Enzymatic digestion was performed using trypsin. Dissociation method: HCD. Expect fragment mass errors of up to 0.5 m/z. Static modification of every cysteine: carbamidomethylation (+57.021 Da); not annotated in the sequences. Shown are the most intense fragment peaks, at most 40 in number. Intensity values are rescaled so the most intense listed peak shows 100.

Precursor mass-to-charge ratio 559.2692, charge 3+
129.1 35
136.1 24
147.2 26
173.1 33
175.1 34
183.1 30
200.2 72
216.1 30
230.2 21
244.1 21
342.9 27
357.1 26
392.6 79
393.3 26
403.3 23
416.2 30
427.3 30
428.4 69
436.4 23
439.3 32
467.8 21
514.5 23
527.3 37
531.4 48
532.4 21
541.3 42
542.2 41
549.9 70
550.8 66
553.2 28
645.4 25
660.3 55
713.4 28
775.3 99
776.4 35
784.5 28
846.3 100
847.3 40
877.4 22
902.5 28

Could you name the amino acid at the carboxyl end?
Arginine (R)

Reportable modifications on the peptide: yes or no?
No, nothing to report.

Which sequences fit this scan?
  AQVQSSTQADEDQIR | high, 99%

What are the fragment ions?
175.1 -> y1+, 416.2 -> y3+, 531.4 -> y4+, 660.3 -> y5+, 775.3 -> y6+, 846.3 -> y7+, 200.2 -> b2+, 427.3 -> b4+, 342.9 -> b7-H2O++, 532.4 -> y4+ isotope, 776.4 -> y6+ isotope, 847.3 -> y7+ isotope

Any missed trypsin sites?
Missed sites: 0.

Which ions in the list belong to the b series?
b2 and b4.

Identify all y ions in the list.
y1, y3, y4, y5, y6 and y7.

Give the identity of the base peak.
The peak at m/z 846.3 comes from y7+, that is, the last 7 residues (ADEDQIR), charge 1+.